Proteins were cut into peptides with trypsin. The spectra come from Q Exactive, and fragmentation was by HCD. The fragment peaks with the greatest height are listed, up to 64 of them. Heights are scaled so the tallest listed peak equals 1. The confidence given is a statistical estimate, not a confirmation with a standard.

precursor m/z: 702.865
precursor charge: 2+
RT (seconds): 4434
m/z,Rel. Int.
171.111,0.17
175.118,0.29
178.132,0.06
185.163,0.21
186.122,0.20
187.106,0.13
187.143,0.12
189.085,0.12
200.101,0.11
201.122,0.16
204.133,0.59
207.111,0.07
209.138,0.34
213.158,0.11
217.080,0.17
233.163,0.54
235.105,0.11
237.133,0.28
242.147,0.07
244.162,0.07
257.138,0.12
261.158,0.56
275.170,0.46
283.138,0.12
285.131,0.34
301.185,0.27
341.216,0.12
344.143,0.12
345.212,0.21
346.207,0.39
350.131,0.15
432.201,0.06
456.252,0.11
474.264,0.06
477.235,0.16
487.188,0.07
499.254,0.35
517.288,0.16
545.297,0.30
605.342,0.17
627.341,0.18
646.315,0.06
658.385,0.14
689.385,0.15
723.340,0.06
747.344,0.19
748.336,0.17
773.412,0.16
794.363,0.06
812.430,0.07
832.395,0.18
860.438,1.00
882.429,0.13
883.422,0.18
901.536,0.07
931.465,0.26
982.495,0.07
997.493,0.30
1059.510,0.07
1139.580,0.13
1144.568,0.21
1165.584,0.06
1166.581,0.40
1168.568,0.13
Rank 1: no reliable match